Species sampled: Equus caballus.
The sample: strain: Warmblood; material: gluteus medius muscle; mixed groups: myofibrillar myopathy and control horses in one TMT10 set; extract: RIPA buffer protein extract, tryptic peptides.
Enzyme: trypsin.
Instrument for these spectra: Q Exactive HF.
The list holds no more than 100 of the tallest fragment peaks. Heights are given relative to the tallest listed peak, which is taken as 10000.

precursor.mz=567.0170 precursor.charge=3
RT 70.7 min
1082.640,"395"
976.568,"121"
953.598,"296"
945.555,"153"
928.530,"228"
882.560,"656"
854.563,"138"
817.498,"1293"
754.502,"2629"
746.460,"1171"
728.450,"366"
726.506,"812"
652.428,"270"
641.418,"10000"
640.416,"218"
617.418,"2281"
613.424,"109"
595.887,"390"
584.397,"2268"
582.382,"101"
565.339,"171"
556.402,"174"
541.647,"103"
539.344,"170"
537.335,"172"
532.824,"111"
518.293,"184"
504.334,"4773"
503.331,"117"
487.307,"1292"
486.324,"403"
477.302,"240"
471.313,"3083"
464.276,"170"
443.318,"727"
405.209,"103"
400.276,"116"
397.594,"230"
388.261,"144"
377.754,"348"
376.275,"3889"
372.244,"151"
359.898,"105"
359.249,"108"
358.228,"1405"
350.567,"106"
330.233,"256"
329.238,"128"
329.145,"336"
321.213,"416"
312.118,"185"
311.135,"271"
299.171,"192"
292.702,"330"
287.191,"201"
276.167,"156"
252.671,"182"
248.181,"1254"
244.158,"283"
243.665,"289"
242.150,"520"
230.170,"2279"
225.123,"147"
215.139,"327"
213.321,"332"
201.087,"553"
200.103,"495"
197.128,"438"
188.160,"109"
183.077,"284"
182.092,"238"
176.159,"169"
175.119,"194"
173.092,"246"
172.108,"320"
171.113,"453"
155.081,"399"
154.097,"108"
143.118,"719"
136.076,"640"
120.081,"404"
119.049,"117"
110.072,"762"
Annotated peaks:
mz,ion
376.275,y1
504.334,y2
252.671,y2++
617.418,y3
746.460,y4
817.498,y5
945.555,y6
287.191,b1
358.228,b2
471.313,b3
584.397,b4
641.418,b5
754.502,b6
882.560,b7
953.598,b8
1082.640,b9
359.249,y1-NH3
486.324,y2-H2O
487.307,y2-NH3
244.158,y2-NH3++
728.450,y4-H2O
928.530,y6-NH3
464.276,y6-H2O++
330.233,a2
443.318,a3
556.402,a4
613.424,a5
726.506,a6
854.563,a7
143.118,internal LG-CO
171.113,internal LG
172.108,internal QA-CO
173.092,internal AE-CO
183.077,internal AE-H2O
200.103,internal QA
201.087,internal AE
242.150,internal IQ
299.171,internal GIQ
311.135,internal QAE-H2O
329.145,internal QAE
230.170,intact tag
Best hit: (tmt)-GAILGIQAEIQK(tmt)
Reliability: confident
Molecular formula: C71[13C]8H137N17[15N]2O21
Mass error: -9.0 ppm
Share of listed intensity explained: 81%
Backbone bonds with an ion: 11 of 11
Source protein: Actinin alpha 3 (ACTN3, E7D103)
Location: 581-592
Observed mass: 1698.029 Da